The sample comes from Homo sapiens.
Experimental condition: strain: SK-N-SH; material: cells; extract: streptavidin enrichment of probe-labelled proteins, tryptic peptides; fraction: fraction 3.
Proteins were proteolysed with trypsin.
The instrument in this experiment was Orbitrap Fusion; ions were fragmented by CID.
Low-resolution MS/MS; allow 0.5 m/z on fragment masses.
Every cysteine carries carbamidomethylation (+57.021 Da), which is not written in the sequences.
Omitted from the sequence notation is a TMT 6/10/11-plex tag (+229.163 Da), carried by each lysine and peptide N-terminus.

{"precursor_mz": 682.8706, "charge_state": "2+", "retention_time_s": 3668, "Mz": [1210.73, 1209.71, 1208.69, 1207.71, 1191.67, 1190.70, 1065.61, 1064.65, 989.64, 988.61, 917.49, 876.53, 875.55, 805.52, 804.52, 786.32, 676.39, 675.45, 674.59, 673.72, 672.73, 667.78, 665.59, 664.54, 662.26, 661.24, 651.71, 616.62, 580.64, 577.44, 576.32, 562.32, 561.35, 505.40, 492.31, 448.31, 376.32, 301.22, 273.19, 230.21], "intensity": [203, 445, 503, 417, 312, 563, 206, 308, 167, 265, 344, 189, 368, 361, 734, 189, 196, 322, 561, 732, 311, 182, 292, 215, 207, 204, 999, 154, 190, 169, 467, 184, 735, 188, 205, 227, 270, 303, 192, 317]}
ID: AFGAVEAISDR (confidence 99%)
Mods: only the fixed ones; Monoisotopic mass: 1363.7299 Da; Cleavages seen: 8 of 10; Organism: Homo sapiens; Cleavage: one end was not made by the enzyme; Order not shown by the fragments: V5-E6, S9-D10
Explained peaks: y2-NH3 or a1 at 273.19, b1 at 301.22, b2 at 448.31, b3 at 505.40, y5 at 561.35, y5 13C at 562.32, b4 at 576.32, b4 13C at 577.44, precursor-H2O(2+) at 673.72, b6 at 804.52, b6 13C at 805.52, b7 at 875.55, b7 13C at 876.53, y9 at 917.49, b8 at 988.61, b8 13C at 989.64, y10 at 1064.65, y10 13C at 1065.61, b10 at 1190.70, b10 13C at 1191.67